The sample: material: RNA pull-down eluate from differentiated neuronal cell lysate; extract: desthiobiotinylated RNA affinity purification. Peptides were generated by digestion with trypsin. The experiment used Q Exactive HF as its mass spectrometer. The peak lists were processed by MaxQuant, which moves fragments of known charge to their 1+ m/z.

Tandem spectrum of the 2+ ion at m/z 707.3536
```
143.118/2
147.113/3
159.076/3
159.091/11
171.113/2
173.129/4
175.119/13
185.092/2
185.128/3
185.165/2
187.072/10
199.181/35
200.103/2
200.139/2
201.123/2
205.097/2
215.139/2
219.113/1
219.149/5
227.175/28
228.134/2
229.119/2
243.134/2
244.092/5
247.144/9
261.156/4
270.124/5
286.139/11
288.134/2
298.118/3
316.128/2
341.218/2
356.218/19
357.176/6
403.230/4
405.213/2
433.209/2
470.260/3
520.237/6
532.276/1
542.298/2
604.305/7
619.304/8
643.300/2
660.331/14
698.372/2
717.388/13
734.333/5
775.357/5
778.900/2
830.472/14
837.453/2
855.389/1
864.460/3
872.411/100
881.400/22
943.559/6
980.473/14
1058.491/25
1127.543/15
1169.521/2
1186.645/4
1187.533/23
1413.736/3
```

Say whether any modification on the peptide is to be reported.
Nope.

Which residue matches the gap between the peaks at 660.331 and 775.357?
Between the peaks lies a gap of 115.026, matching aspartate (D), for which the residue mass is 115.027.

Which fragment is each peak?
y1 +R 175.119, y3 +LD 403.230, y4 +E 532.276, y5 +Q 660.331, y6 +D 775.357, y7 +P 872.411, y8 +W 1058.491, y9 +E 1187.533, b2 +LL 227.175, b3 +E 356.218, b4 +W 542.298, y5-NH3 643.300, y7-NH3 855.389, y9-H2O 1169.521, a2 199.181, internal LD-CO 201.123, internal LE-CO 215.139, internal LD 229.119, internal LE 243.134, internal DQ 244.092, internal EW-CO 288.134, internal EW-H2O 298.118, internal EW 316.128, imm W 159.091

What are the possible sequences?
LLEWPDQELDR, 99%

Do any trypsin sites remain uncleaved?
No missed sites.

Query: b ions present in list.
b2, b3 and b4.